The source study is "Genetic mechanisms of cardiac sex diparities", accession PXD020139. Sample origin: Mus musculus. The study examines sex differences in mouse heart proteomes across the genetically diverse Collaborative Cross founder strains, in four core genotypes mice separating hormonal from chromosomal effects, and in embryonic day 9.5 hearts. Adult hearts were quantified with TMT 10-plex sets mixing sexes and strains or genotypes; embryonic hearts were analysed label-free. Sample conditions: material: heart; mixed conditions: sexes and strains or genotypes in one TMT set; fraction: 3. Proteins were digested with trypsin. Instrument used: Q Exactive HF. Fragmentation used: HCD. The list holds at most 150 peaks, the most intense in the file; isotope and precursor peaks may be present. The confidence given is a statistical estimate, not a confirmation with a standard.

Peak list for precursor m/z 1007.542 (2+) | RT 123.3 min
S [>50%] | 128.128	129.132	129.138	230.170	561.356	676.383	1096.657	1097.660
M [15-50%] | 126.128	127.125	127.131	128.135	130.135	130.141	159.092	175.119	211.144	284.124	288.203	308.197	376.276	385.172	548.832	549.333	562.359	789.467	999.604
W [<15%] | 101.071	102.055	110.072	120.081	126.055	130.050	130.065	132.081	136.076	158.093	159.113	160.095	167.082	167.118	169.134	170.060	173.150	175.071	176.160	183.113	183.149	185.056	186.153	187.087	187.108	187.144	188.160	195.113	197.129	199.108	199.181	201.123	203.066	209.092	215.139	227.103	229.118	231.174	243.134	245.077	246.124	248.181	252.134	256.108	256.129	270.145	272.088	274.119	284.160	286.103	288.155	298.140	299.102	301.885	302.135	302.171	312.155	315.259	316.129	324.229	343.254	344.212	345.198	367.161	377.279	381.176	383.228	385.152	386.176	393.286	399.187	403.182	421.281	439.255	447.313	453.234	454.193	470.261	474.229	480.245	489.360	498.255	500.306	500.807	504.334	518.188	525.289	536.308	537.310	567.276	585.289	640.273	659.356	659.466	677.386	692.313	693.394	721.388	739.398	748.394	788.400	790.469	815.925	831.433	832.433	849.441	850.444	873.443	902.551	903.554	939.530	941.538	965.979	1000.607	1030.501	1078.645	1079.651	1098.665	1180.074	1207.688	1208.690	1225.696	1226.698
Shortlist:
#1 DSVTLSWEPPLIDGGAK[TMT6plex] (99%)
Theoretical neutral mass: 2013.0622 Da | Bonds covered: 13 of 16 | Protein: Titin (Ttn, A2ASS6) | Organism: Mus musculus | Residues the ladder does not order: D1-S2, L5-W7
Identified fragments:
- E immonium, 102.06
- tag reporter, 126.13
- tag reporter, 127.13
- tag reporter, 127.13
- tag reporter, 128.13
- tag reporter, 128.14
- tag reporter, 129.13
- tag reporter, 129.14
- tag reporter, 130.14
- tag reporter, 130.14
- W immonium, 159.09
- internal-SV-CO, 159.11
- W immonium+i, 160.10
- internal-PP-CO, 167.12
- a2, 175.07
- internal-VT-H2O, 183.11
- internal-PL-CO, 183.15
- b2-H2O, 185.06
- internal-SV, 187.11
- internal-TL-CO, 187.14
- internal-PP, 195.11
- internal-TL-H2O, 197.13
- internal-EP-CO, 199.11
- internal-VT, 201.12
- b2, 203.07
- internal-EP-H2O, 209.09
- internal-PL, 211.14
- internal-TL, 215.14
- internal-EP, 227.10
- internal-ID, 229.12
- intact tag, 230.17
- intact tag+i, 231.17
- internal-SW-CO, 246.12
- internal-SW-H2O, 256.11
- internal-SVT-H2O, 270.15
- internal-SW, 274.12
- b3-H2O, 284.12
- internal-TLS-H2O, 284.16
- internal-SVT, 288.16
- b3, 302.14
- internal-TLS, 302.17
- internal-PPL, 308.20
- internal-WE, 316.13
- internal-PLI, 324.23
- y1, 376.28
- y1+i, 377.28
- b4-H2O, 385.17
- b4-H2O+i, 386.18
- b4, 403.18
- internal-PPLI, 421.28
- internal-PLID, 439.26
- y2, 447.31
- b5-H2O, 498.26
- y8(2+), 500.31
- y8(2+)+i, 500.81
- y3, 504.33
- internal-PPLID, 536.31
- internal-PPLID+i, 537.31
- y9(2+), 548.83
- y9(2+)+i, 549.33
- y4, 561.36
- y4+i, 562.36
- b6-H2O, 585.29
- y5-NH3, 659.36
- y5, 676.38
- y5+i, 677.39
- y6, 789.47
- y6+i, 790.47
- y7, 902.55
- y7+i, 903.55
- y8, 999.60
- y8+i, 1000.61
- y9-H2O, 1078.65
- y9-H2O+i, 1079.65
- y9, 1096.66
- y9+i, 1097.66
- y9+2i, 1098.67
- y10-H2O, 1207.69
- y10-H2O+i, 1208.69
- y10, 1225.70
- y10+i, 1226.70